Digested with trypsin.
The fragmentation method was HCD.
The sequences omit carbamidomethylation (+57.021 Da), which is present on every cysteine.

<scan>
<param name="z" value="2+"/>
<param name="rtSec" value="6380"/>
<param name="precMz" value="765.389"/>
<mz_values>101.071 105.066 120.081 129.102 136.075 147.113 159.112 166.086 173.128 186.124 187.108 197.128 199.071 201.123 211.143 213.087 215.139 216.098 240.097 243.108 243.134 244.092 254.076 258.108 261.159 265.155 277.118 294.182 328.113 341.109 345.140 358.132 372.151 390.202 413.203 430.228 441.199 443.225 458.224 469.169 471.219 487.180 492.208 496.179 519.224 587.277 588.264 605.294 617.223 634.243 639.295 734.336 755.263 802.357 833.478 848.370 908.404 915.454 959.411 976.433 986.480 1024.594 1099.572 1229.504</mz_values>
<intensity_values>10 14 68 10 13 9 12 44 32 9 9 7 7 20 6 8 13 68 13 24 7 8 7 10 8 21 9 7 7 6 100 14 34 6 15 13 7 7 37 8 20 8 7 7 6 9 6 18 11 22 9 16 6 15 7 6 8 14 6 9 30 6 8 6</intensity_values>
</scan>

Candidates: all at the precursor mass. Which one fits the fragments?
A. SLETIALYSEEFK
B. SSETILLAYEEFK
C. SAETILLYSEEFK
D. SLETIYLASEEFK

Selected: A, SLETIALYSEEFK. The number of matched b and y ions is 9 for A, 2 for B, 6 for C and 6 for D.

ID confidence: near certain
Peak assignments: 120.081: F immonium | 129.102: y1-H2O | 136.075: Y immonium | 147.113: y1 | 173.128: a2 | 201.123: b2 | 294.182: y2 | 413.203: b4-H2O | 458.224: y7 2+ | 639.295: y5 | 802.357: y6 | 915.454: y7 | 986.480: y8 | 1099.572: y9